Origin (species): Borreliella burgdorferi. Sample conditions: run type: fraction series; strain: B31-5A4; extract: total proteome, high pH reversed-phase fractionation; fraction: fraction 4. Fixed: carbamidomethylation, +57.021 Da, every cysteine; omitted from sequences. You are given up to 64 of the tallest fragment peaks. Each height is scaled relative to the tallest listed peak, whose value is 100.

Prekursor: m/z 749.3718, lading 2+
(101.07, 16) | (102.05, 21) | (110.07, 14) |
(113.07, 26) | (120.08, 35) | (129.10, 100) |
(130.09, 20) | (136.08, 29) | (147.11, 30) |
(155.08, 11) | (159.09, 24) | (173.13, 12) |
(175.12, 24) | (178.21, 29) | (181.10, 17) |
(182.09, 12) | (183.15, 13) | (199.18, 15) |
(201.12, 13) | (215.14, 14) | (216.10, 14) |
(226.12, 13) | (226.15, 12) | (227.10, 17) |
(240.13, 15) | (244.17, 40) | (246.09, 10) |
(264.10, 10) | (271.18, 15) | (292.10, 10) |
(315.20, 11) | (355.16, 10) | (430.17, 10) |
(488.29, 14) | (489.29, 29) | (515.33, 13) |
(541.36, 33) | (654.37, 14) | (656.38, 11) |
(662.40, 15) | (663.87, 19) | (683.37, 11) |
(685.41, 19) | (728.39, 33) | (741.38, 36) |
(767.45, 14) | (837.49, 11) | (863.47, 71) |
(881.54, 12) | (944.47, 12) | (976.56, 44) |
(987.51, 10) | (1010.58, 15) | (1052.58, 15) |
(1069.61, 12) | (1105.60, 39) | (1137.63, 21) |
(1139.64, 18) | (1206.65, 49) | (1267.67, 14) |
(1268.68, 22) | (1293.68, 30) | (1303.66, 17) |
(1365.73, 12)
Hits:
- [Acetyl]-W[Oxidation]NYLNSPKYVR - 90%
Intensity explained: 15%; Neutral mass: 1496.729 Da; Order taken from the database: W1-Y3, N5-S6, P7-V10
What each peak is: 175.12 -> y1, 662.40 -> y5, 863.47 -> y7, 976.56 -> y8, 136.08 -> Y immonium, 159.09 -> W immonium